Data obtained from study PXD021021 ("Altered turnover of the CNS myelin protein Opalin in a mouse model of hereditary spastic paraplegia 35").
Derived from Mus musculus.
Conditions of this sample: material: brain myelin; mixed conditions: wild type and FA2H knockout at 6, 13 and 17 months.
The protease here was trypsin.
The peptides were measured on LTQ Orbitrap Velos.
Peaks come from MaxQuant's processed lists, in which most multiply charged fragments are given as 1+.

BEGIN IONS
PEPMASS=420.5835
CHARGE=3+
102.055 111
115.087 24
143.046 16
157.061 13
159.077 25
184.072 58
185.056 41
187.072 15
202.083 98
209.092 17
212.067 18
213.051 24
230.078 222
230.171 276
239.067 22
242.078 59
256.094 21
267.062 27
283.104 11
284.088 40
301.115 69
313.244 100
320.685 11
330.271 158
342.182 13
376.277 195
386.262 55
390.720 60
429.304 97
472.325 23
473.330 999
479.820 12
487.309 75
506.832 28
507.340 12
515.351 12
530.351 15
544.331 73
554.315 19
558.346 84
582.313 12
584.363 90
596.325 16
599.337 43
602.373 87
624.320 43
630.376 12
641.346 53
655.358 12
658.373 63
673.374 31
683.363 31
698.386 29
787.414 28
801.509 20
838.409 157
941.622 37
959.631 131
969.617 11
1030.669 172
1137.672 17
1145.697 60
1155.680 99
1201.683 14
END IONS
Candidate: NDAK(tmt)EPK(tmt) (confident, 99%)
Elemental formula: C49[13C]8H96N12[15N]2O17; Calculated monoisotopic mass: 1258.7287 Da; Mass error: -0.0 ppm; Explained intensity: 72%; Bond coverage: 6 of 6; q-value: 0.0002; Source protein: ArfGAP with dual PH domains 1 (Adap1, E9PY16); Protein positions: 166-172; Species: Mus musculus; Residues the ladder does not order: none
Ions assigned: 102.055 immonium E | 159.077 int(DA-CO) | 187.072 int(DA) | 202.083 a2 | 212.067 b2-H2O | 213.051 b2-NH3 | 230.078 b2 | 230.171 tag ion | 283.104 b3-H2O | 284.088 b3-NH3 | 301.115 b3 | 320.685 b4-H2O^2 | 376.277 y1 | 429.304 int(AK(tmt)) | 473.330 y2 | 487.309 int(K(tmt)E) | 506.832 y5-H2O^2 | 544.331 int(DAK(tmt)) | 558.346 int(AK(tmt)E) | 584.363 y3-H2O | 602.373 y3 | 630.376 p^2 | 641.346 b4-NH3 | 658.373 b4 | 673.374 int(DAK(tmt)E) | 787.414 b5 | 941.622 y4-H2O | 959.631 y4 | 1030.669 y5 | 1145.697 y6